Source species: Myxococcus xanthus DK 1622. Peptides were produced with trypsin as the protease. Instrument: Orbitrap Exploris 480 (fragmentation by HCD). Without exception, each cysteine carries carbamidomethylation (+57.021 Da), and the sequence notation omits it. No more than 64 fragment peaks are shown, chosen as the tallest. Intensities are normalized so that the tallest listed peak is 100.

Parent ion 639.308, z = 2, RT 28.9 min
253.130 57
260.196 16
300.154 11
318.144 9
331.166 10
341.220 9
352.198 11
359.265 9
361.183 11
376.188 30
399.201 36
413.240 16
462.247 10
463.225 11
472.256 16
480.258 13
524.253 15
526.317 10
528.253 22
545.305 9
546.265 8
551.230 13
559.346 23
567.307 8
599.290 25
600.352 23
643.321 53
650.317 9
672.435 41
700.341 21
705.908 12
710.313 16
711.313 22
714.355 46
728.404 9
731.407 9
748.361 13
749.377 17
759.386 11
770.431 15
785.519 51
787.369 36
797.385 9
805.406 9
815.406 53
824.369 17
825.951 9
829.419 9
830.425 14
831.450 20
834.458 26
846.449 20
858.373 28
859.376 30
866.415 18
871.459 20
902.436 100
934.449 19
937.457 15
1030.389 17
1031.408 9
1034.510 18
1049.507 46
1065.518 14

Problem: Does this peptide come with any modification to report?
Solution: No reportable modification.

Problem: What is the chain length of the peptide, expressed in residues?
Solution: 11 residues in total.

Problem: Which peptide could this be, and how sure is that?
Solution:
1. DLFSTAYQVHP: 90%

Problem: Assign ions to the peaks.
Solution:
253.130  y2
352.198  y3
376.188  b3
399.201  y7-H2O++
462.247  y4-H2O
480.258  y4
643.321  y5
714.355  y6
815.406  y7
902.436  y8
1049.507  y9